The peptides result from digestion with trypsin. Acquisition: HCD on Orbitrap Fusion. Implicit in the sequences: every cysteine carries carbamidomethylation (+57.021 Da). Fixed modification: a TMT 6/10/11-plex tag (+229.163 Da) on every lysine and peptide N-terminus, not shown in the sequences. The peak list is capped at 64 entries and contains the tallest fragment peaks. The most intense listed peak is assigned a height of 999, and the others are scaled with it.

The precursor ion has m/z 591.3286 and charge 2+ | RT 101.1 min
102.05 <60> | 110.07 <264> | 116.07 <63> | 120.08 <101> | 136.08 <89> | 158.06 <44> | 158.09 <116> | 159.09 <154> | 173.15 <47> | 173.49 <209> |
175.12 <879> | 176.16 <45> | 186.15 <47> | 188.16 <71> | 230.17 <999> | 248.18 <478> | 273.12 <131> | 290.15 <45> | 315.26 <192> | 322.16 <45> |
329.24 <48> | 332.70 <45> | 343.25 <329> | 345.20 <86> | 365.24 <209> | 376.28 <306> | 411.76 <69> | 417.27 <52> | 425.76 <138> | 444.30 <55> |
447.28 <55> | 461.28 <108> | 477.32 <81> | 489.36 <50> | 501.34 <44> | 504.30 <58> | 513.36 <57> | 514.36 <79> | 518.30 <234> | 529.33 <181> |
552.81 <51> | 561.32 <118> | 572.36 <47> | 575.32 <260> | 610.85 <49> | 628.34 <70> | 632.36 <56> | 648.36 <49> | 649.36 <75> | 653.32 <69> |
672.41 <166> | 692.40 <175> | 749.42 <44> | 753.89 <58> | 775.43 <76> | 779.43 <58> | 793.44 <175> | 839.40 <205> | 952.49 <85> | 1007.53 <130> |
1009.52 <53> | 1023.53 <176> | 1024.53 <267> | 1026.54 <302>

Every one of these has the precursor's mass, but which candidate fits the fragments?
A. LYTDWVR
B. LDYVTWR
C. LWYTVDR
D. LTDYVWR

C
For the b and y ions, the match counts are 4 for A, 5 for B, 9 for C and 5 for D.

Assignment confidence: 99%
Marked peaks:
175.12 y1
290.15 y2
653.32 y5
839.40 y6
343.25 b1
529.33 b2
692.40 b3
793.44 b4
1007.53 b6
158.09 y1-NH3
273.12 y2-NH3
775.43 b4-H2O
315.26 a1
501.34 a2
136.08 imm(Y)
159.09 imm(W)
230.17 tag ion